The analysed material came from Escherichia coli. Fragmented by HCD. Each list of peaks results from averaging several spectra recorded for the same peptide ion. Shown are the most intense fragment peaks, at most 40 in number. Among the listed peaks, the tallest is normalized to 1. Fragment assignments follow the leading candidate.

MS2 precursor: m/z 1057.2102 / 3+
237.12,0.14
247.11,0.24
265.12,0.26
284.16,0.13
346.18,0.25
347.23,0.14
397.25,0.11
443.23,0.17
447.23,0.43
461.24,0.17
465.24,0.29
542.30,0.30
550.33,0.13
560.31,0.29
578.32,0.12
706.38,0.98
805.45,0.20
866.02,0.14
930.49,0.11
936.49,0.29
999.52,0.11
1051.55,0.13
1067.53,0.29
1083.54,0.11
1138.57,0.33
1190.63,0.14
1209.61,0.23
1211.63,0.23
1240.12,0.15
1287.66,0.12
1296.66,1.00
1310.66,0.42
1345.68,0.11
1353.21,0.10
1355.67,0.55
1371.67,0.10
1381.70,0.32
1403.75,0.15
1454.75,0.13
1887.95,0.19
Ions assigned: 347.23 is y3+ | 706.38 is y6+ | 805.45 is y7+ | 936.49 is y8+ | 1067.53 is y9+ | 1138.57 is y10+ | 1209.61 is y11+ | 1310.66 is y12+ | 1381.70 is y13+ | 1190.63 is y22++ | 1296.66 is y24++ | 1353.21 is y25++ | 265.12 is b2+ | 465.24 is b4+ | 578.32 is b5+ | 930.49 is b17++ | 247.11 is b2-H2O+ | 346.18 is b3-H2O+ | 447.23 is b4-H2O+ | 560.31 is b5-H2O+ | 1287.66 is b12-NH3+ | 237.12 is a2+ | 550.33 is a5+ | 1051.55 is prec-NH3+++
Likeliest peptide: YTVTLPDGTKVEELNKATAAMMVPFDSIK
Estimated probability: 0.99
Alternative assignments: none
Modifications: none
Formula: C141H229N33O45S2
Calculated mass: 3168.6087 Da
Intensity explained: 71%
Bonds covered: 13 of 28
Protein match: Protein YdgH (ydgH, P76177)
Taxon: Escherichia coli
Order not shown by the fragments: Y1-T2, V3-T4, P6-D7, G8-K16, P24-D26, S27-K29